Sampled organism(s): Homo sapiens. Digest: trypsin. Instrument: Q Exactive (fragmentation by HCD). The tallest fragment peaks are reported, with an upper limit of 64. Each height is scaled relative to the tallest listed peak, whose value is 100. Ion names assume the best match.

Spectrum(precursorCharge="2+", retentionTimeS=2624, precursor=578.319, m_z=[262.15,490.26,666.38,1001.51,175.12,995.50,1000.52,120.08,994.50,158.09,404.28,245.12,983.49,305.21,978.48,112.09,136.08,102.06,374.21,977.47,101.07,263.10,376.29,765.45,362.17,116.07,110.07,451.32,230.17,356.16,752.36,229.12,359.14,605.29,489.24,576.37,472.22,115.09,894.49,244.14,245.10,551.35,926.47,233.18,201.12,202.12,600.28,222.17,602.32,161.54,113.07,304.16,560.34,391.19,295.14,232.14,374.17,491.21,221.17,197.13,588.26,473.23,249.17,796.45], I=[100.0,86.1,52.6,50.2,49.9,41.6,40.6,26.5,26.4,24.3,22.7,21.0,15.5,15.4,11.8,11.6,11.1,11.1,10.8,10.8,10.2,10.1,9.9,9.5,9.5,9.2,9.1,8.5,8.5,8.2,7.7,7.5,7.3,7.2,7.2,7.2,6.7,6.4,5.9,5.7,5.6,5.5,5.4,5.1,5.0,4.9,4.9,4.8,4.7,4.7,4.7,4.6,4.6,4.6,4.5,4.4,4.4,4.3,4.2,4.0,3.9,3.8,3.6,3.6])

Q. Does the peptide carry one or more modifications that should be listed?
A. Modified: yes (a TMTpro tag on the N-terminus).

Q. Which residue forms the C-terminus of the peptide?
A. Arginine, i.e. R.

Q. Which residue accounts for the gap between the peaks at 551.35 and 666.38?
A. Measured gap 115.03 versus residue mass 115.03: a match to aspartate (D).

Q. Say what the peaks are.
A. y1 (175.12); y2 (262.15); y3 (391.19); y4 (490.26); y5 (605.29); y6 (752.36); b1 (404.28); b2 (551.35); b3 (666.38); b4 (765.45); b5 (894.49); y1-NH3 (158.09); y2-H2O (244.14); y2-NH3 (245.12); y3-NH3 (374.17); y4-NH3 (473.23); y5-NH3 (588.26); a1 (376.29); internal-VE-CO (201.12); internal-VE (229.12); internal-FD (263.10); internal-FDV (362.17); internal-FDVE (491.21); imm. E (102.06); imm. R-NH3 (112.09); imm. F (120.08); intact tag (305.21)

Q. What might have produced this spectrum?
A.
- (+304.21)-VFDVESR, 99%

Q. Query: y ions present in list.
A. y1, y2, y3, y4, y5 and y6.